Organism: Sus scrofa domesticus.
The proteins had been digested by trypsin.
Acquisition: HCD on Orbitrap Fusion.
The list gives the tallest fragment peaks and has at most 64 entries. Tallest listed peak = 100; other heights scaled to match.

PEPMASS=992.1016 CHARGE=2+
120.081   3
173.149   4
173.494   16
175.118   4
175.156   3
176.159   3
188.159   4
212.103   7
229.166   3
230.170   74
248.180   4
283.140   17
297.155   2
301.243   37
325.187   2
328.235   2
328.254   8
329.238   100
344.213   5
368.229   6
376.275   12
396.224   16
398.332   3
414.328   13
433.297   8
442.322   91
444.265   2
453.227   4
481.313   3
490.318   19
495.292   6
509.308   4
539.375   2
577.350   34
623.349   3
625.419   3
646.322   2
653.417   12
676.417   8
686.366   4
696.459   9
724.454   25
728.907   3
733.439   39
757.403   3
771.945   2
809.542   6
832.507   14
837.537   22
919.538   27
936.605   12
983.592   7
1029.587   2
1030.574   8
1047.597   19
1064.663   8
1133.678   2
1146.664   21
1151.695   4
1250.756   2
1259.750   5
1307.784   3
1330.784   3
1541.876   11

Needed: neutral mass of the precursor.
1982.189 Da, obtained as 2 × (m/z − 1.00728).

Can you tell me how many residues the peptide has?
The peptide is 16 residues long.

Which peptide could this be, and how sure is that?
1) [+229.1629]-VLPNAIVQSVGVSGGK[+229.1629]: 99%

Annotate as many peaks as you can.
212.103: internal-PN, 230.170: tag ion, 283.140: internal-PNA, 301.243: a1, 325.187: internal-LPN, 329.238: b1, 376.275: y1, 396.224: internal-LPNA, 414.328: a2, 433.297: y2, 442.322: b2, 490.318: y3, 495.292: internal-PNAIV, 539.375: b3, 577.350: y4, 623.349: internal-PNAIVQ, 625.419: a4, 653.417: b4, 676.417: y5, 696.459: a5, 724.454: b5, 733.439: y6, 809.542: a6, 832.507: y7, 837.537: b6, 919.538: y8, 936.605: b7, 983.592: parent-NH3²⁺, 1029.587: y9-H2O, 1030.574: y9-NH3, 1047.597: y9, 1064.663: b8, 1133.678: b9-H2O, 1146.664: y10, 1151.695: b9, 1250.756: b10, 1259.750: y11, 1307.784: b11, 1330.784: y12, 1541.876: y14

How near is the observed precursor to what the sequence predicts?
Referenced to the computed m/z of 992.1038, the error is -2.2 ppm.

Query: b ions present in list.
b1, b2, b3, b4, b5, b6, b7, b8, b9, b10 and b11.